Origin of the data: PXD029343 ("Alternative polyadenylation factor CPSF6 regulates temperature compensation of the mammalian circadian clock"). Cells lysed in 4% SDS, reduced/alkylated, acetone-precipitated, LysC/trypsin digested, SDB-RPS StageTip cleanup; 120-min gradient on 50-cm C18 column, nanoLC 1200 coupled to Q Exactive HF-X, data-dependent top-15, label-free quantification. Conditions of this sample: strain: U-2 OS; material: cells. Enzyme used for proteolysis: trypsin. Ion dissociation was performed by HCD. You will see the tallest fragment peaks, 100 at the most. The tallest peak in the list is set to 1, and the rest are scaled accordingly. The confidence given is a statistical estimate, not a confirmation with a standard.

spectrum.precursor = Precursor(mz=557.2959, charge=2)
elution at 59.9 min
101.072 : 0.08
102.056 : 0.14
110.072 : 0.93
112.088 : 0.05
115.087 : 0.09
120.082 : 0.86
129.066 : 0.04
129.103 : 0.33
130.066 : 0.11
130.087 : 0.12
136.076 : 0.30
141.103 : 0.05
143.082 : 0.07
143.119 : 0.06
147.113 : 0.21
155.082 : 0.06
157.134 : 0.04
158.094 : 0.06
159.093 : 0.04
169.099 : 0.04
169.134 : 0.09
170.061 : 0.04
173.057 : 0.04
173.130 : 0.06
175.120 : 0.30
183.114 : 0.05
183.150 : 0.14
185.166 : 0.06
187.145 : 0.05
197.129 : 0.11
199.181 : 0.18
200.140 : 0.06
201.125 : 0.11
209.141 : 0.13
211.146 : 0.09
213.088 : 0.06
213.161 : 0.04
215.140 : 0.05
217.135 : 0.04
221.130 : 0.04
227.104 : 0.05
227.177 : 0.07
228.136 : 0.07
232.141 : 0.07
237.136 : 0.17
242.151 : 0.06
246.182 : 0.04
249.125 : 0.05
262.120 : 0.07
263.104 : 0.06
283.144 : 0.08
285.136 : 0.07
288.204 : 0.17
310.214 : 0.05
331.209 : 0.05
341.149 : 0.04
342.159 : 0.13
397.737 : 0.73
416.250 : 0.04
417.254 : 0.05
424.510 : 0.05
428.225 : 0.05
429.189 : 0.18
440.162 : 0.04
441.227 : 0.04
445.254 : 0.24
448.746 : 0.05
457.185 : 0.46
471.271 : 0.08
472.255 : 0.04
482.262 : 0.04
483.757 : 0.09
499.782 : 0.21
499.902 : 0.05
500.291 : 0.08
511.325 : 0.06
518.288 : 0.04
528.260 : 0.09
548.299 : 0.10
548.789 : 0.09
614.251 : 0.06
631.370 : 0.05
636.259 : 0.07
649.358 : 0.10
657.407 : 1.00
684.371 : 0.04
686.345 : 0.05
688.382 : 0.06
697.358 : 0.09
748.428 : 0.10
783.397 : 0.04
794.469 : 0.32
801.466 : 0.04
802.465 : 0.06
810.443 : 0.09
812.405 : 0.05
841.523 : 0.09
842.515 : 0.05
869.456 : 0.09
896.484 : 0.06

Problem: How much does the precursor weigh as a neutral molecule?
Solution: The expression (m/z − 1.00728) × 2 evaluates to 1112.577 Da.

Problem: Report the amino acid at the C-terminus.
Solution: Arginine (R).

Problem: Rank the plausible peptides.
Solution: DGFHVINVGR
Match probability: 0.99

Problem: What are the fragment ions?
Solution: 657.407 is y6+ | 110.072 is Imm-H | 120.082 is Imm-F | 397.737 is y7++ | 457.185 is b4+ | 794.469 is y7+ | 175.120 is y1+ | 445.254 is y4+ | 499.782 is y9++ | 429.189 is a4+ | 237.136 is HV internal | 209.141 is HV-CO internal | 342.159 is GFH internal | 471.271 is y8++ | 285.136 is FH internal | 228.136 is IN internal | 232.141 is y2+ | 185.166 is VI-CO internal | 158.094 is y1-NH3+ | 200.140 is IN-CO internal | 428.225 is y4-NH3+ | 112.088 is Imm-R-NH3 | 331.209 is y3+ | 173.057 is b2+ | 213.161 is VI internal | 441.227 is GFHV internal

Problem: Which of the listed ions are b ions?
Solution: b2 and b4.

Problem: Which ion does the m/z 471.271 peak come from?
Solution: m/z 471.271 is labelled y8++, which refers to the last 8 residues (FHVINVGR), charge 2+.